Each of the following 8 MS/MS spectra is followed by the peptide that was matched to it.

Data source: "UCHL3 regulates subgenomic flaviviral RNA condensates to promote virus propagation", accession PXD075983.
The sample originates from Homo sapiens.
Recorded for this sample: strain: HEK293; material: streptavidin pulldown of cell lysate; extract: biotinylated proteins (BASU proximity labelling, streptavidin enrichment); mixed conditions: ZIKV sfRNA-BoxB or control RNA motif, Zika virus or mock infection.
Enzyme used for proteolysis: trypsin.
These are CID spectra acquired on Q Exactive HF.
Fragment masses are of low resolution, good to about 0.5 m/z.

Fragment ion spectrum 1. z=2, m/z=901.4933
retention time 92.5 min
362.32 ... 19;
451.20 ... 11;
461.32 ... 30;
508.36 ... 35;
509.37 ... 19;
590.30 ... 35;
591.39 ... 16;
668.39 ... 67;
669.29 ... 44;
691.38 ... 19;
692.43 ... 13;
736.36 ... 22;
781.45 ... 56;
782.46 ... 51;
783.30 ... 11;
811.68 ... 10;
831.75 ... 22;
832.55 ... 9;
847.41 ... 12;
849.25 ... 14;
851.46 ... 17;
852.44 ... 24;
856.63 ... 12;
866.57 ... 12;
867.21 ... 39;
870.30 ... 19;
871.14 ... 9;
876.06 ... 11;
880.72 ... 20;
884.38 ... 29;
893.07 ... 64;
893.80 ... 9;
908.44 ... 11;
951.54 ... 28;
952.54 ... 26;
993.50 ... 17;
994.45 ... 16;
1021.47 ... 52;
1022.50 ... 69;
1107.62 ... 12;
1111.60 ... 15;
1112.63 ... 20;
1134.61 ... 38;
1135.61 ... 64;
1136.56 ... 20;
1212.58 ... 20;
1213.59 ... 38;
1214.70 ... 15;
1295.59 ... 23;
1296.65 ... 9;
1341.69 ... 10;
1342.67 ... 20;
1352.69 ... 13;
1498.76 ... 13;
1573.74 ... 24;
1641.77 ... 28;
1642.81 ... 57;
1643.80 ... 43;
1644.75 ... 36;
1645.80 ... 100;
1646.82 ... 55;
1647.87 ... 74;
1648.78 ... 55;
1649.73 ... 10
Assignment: [TMTpro]-GVETC[Carbamidomethyl]GILC[Carbamidomethyl]GK[TMTpro]
Match confidence: secure, 99%
Runners-up: none
Modified residues: a TMTpro tag on the N-terminus, carbamidomethylation on C5, carbamidomethylation on C9 and a TMTpro tag on K11
Calculated mass: 1800.9723 Da
Share of listed intensity explained: 27%
Identified fragments: 362.32 (b1+), 451.20 (y1+), 461.32 (b2+), 508.36 (y2+), 590.30 (b3+), 591.39 (b3+ isotope), 668.39 (y3+), 691.38 (b4+), 781.45 (y4+), 851.46 (b5+), 908.44 (b6+), 951.54 (y6+), 993.50 (a7+), 1021.47 (b7+), 1111.60 (y7+), 1134.61 (b8+), 1212.58 (y8+), 1341.69 (y9+)

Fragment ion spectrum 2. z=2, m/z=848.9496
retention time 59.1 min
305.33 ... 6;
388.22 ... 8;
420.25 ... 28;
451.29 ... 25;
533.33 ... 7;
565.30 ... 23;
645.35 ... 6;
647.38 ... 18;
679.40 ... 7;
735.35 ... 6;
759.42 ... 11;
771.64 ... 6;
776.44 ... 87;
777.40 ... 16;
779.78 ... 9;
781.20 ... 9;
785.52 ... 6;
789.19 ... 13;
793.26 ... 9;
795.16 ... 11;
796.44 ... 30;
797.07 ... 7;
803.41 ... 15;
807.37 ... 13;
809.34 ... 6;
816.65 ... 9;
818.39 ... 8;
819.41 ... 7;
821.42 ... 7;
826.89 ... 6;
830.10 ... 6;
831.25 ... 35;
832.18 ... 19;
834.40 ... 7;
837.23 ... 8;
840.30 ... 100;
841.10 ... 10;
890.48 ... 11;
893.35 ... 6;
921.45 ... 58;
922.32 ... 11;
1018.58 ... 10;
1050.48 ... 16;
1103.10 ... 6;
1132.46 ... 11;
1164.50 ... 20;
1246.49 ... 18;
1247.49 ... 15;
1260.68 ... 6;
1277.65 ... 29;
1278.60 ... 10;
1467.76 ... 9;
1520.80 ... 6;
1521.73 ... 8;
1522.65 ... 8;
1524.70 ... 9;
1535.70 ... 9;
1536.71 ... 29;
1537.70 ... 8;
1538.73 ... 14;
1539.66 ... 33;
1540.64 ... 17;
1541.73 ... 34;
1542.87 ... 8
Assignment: [TMTpro]-DLNC[Carbamidomethyl]NPNNK[TMTpro]
Match confidence: secure, 99%
Runners-up: none
Modified residues: a TMTpro tag on the N-terminus, carbamidomethylation on C4 and a TMTpro tag on K9
Calculated mass: 1695.8859 Da
Share of listed intensity explained: 54%
Identified fragments: 420.25 (b1+), 451.29 (y1+), 533.33 (b2+), 565.30 (y2+), 647.38 (b3+), 679.40 (y3+), 759.42 (y4-NH3+), 776.44 (y4+), 777.40 (y4+ isotope), 807.37 (b4+), 840.30 (precursor-H2O++), 890.48 (y5+), 893.35 (a5+), 921.45 (b5+), 922.32 (b5+ isotope), 1018.58 (b6+), 1050.48 (y6+), 1132.46 (b7+), 1164.50 (y7+), 1246.49 (b8+), 1247.49 (b8+ isotope), 1260.68 (y8-NH3+), 1277.65 (y8+), 1278.60 (y8+ isotope)

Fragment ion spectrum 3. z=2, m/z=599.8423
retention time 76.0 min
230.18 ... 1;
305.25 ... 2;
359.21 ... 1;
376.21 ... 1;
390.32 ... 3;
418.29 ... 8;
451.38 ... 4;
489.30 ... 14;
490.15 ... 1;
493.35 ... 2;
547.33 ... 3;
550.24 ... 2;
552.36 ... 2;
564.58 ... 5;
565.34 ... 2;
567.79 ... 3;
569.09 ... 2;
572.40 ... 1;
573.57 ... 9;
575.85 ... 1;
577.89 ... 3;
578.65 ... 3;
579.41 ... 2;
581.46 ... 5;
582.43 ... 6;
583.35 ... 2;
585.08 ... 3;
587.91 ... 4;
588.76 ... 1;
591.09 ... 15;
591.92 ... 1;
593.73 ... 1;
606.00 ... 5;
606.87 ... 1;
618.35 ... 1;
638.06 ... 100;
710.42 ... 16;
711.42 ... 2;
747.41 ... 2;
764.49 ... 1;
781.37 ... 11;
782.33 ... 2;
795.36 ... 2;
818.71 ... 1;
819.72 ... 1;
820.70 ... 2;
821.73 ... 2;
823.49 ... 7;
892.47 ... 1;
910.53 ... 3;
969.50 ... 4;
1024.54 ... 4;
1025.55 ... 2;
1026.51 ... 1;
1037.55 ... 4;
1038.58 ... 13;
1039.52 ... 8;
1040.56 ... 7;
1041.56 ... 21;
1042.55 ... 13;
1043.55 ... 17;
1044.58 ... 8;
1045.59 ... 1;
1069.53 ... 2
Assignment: [TMTpro]-IYEISNR
Match confidence: secure, 99%
Runners-up: none
Modified residues: a TMTpro tag on the N-terminus
Calculated mass: 1197.6678 Da
Share of listed intensity explained: 24%
Identified fragments: 390.32 (a1+), 418.29 (b1+), 489.30 (y4+), 490.15 (y4+ isotope), 581.46 (b2+), 591.09 (precursor-H2O++), 710.42 (b3+), 711.42 (b3+ isotope), 781.37 (y6+), 782.33 (y6+ isotope), 823.49 (b4+), 910.53 (b5+), 1024.54 (b6+), 1025.55 (b6+ isotope)

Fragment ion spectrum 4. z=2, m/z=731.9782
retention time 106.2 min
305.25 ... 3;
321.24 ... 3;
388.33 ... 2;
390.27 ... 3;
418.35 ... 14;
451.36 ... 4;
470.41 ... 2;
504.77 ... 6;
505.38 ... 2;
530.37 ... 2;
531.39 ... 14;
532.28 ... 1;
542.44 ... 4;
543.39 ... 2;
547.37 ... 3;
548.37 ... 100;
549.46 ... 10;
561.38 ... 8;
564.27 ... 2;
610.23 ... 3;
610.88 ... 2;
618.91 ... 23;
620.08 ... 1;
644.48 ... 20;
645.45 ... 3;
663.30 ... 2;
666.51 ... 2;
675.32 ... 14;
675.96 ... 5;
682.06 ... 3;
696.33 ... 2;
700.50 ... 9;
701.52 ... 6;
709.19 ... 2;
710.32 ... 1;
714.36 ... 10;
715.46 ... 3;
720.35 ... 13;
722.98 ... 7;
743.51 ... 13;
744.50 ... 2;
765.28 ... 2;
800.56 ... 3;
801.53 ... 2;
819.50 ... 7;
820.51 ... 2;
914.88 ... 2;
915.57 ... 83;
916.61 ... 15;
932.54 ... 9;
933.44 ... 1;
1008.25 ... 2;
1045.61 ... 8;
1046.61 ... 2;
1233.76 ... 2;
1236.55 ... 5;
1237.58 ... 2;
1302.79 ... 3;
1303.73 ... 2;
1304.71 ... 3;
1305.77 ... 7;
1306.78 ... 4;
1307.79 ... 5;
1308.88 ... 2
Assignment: [TMTpro]-LILVGDPK[TMTpro]
Match confidence: secure, 99%
Runners-up: none
Modified residues: a TMTpro tag on the N-terminus and a TMTpro tag on K8
Calculated mass: 1461.9416 Da
Share of listed intensity explained: 67%
Identified fragments: 390.27 (a1+), 418.35 (b1+), 451.36 (y1+), 530.37 (y2-H2O+), 531.39 (b2+), 532.28 (b2+ isotope), 548.37 (y2+), 549.46 (y2+ isotope), 644.48 (b3+), 663.30 (y3+), 720.35 (y4+), 722.98 (precursor-H2O++), 743.51 (b4+), 744.50 (b4+ isotope), 800.56 (b5+), 819.50 (y5+), 820.51 (y5+ isotope), 915.57 (b6+), 916.61 (b6+ isotope), 932.54 (y6+), 933.44 (y6+ isotope), 1045.61 (y7+), 1046.61 (y7+ isotope)

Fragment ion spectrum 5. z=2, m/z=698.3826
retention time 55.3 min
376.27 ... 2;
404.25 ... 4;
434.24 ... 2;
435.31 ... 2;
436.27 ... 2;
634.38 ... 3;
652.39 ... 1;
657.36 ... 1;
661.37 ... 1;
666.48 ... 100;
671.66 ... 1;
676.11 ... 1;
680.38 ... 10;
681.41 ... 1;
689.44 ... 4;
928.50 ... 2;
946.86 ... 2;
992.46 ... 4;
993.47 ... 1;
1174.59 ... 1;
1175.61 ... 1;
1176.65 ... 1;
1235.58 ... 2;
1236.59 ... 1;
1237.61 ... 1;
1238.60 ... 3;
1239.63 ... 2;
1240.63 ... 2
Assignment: [TMTpro]-VGTVTM[Oxidation]GPSAR
Match confidence: probable, 90%
Runners-up: none
Modified residues: a TMTpro tag on the N-terminus and oxidation on M6
Calculated mass: 1394.7512 Da
Share of listed intensity explained: 10%
Identified fragments: 404.25 (b1+), 634.38 (y6+), 689.44 (precursor-H2O++), 992.46 (y10+), 993.47 (y10+ isotope)

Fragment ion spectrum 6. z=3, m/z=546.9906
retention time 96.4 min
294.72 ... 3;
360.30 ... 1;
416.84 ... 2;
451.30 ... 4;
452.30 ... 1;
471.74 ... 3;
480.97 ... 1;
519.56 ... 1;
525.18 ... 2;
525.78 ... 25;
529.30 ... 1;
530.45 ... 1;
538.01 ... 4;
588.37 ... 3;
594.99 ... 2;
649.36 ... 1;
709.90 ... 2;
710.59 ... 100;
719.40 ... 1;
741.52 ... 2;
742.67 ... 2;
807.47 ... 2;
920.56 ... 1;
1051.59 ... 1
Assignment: [TMTpro]-M[Oxidation]ILEIMHK[TMTpro]
Match confidence: probable, 90%
Runners-up: none
Modified residues: a TMTpro tag on the N-terminus, oxidation on M1 and a TMTpro tag on K8
Calculated mass: 1637.9494 Da
Share of listed intensity explained: 12%
Identified fragments: 294.72 (y2++), 451.30 (y1+), 538.01 (y6++), 588.37 (y2+), 719.40 (y3+), 807.47 (b4+), 920.56 (b5+), 1051.59 (b6+)

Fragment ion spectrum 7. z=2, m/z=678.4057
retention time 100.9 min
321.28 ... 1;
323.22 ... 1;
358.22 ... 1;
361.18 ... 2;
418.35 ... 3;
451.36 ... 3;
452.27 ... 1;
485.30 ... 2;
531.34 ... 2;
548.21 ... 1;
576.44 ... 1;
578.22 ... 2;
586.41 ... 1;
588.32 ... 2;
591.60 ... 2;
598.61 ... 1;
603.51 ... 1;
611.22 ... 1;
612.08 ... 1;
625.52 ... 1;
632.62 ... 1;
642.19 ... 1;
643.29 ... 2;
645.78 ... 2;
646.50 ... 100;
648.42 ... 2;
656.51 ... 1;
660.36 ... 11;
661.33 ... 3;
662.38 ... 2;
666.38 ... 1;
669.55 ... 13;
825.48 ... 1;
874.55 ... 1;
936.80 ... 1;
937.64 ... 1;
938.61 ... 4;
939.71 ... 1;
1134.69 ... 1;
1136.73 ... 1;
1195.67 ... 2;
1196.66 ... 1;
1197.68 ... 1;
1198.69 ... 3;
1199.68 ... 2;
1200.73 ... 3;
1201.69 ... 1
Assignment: [TMTpro]-LLYGM[Oxidation]ALVR
Match confidence: probable, 90%
Runners-up: none
Modified residues: a TMTpro tag on the N-terminus and oxidation on M5
Calculated mass: 1354.7967 Da
Share of listed intensity explained: 10%
Identified fragments: 418.35 (b1+), 669.55 (precursor-H2O++), 938.61 (y8+), 939.71 (y8+ isotope)

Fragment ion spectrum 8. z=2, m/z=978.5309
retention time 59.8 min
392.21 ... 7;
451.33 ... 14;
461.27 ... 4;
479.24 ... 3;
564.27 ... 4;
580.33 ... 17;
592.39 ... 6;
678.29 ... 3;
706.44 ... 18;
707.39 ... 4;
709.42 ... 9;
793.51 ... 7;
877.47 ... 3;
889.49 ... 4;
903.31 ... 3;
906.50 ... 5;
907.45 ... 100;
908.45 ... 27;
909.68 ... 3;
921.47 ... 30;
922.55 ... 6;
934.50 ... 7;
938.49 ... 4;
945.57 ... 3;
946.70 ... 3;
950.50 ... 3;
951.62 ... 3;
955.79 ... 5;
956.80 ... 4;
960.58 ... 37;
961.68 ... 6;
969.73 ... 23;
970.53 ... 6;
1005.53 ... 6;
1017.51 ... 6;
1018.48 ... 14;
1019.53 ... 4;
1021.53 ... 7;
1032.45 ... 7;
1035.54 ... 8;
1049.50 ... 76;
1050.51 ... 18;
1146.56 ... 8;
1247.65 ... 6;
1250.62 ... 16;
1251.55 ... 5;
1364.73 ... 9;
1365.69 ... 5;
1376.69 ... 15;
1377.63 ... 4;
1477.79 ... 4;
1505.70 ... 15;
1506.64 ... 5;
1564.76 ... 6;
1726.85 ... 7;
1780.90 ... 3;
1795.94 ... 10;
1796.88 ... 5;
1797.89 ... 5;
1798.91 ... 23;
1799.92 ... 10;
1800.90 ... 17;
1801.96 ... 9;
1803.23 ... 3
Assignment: [TMTpro]-SSLNSQQPTEEK[TMTpro]
Match confidence: secure, 99%
Runners-up: none
Modified residues: a TMTpro tag on the N-terminus and a TMTpro tag on K12
Calculated mass: 1955.0457 Da
Share of listed intensity explained: 72%
Identified fragments: 392.21 (b1+), 451.33 (y1+), 461.27 (b2-H2O+), 479.24 (b2+), 564.27 (a3+), 580.33 (y2+), 592.39 (b3+), 678.29 (a4+), 706.44 (b4+), 707.39 (b4+ isotope), 709.42 (y3+), 889.49 (y5-H2O+), 907.45 (y5+), 908.45 (y5+ isotope), 921.47 (b6+), 922.55 (b6+ isotope), 969.73 (precursor-H2O++), 1017.51 (y6-H2O+), 1018.48 (y6-NH3+), 1019.53 (y6-NH3+ isotope), 1021.53 (a7+), 1032.45 (b7-NH3+), 1035.54 (y6+), 1049.50 (b7+), 1050.51 (b7+ isotope), 1146.56 (b8+), 1247.65 (b9+), 1250.62 (y8+), 1251.55 (y8+ isotope), 1364.73 (y9+), 1365.69 (y9+ isotope), 1376.69 (b10+), 1377.63 (b10+ isotope), 1477.79 (y10+), 1505.70 (b11+), 1506.64 (b11+ isotope), 1564.76 (y11+)